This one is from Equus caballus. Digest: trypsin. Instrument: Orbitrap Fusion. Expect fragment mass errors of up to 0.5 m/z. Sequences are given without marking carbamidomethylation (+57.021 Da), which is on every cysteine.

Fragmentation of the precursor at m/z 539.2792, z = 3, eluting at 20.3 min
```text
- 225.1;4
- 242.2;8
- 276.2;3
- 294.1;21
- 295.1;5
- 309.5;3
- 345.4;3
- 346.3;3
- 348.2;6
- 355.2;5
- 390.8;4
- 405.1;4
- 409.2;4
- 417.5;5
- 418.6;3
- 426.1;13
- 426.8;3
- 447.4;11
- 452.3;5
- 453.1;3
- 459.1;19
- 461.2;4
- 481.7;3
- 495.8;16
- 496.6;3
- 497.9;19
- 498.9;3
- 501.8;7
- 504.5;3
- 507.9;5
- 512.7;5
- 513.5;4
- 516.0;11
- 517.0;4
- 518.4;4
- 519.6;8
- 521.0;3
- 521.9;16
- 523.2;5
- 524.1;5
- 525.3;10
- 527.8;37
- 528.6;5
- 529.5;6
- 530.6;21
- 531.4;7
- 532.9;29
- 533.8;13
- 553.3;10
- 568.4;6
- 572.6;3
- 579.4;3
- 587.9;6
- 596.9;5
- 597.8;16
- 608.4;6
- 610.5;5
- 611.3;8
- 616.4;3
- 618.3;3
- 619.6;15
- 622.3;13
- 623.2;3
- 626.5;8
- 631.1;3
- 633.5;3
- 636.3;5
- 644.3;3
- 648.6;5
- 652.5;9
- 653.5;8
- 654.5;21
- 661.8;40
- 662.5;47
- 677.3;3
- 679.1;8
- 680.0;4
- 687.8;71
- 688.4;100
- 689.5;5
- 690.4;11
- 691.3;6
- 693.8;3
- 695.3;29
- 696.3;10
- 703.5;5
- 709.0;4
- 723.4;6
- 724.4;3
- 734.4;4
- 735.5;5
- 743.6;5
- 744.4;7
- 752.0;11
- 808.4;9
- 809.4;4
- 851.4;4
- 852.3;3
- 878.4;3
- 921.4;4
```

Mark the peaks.
294.1	y2
608.4	y5
695.3	y6
497.9	y8++
619.6	y10++
687.8	y11++
459.1	y11+++
752.0	y12++
242.2	b2
622.3	b5
921.4	b7
597.8	b10++
661.8	b11++
495.8	b8-H2O++ or y12-H2O+++
808.4	y7 or b6
623.2	b5 iso1
696.3	y6 iso1

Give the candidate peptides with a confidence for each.
1. IQHQDWLSGKEFK, probability 99%

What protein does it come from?
Immunoglobulin gamma 1 heavy chain constant region (IGHC1, Q95M34), residues 196 to 208 (other genes whose proteins hold it: 1).

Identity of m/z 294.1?
m/z 294.1 is y2: the last 2 residues (FK), charge 1+.

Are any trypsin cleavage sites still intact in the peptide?
The chain stayed uncut after K10, which makes 1.